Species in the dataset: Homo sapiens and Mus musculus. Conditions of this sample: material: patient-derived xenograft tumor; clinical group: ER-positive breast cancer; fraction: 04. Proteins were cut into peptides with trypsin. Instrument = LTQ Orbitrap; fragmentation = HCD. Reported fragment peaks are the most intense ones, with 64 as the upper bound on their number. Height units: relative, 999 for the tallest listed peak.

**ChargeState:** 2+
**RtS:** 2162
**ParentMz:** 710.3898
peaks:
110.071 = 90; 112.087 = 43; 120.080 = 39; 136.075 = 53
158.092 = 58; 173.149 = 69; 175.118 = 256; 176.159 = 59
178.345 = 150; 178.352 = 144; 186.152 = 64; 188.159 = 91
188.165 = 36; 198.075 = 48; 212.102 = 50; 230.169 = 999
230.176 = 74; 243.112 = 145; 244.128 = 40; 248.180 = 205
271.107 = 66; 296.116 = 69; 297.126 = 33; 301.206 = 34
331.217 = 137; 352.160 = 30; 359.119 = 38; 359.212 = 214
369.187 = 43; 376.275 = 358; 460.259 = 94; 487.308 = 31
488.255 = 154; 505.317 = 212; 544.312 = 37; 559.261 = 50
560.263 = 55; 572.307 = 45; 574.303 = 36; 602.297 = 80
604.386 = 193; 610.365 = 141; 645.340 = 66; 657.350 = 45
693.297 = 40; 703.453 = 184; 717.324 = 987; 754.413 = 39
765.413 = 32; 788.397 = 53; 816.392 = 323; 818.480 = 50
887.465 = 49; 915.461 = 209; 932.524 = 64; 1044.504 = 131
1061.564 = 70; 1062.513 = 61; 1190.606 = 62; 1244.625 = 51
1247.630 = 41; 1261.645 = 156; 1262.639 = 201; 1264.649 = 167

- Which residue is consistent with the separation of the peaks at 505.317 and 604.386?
  Observed 99.069, residue mass 99.068, matched to valine (V).

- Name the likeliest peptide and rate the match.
  [TMT6plex]-EENDVVEK[TMT6plex] - confident

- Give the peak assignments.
  cleaved tag (230.169), a1 (331.217), internal END (359.119), b1 (359.212), y1 (376.275), a2 (460.259), y2-H2O (487.308), b2 (488.255), y2 (505.317), a3 (574.303), b3 (602.297), y3 (604.386), y4 (703.453), b4 (717.324), a5 (788.397), b5 (816.392), y5 (818.480), a6 (887.465), b6 (915.461), y6 (932.524), b7 (1044.504), y7 (1061.564)

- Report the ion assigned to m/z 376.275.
  The ion y1 accounts for m/z 376.275: the last residue (K), charge 1+.

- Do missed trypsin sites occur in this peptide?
  No site was missed.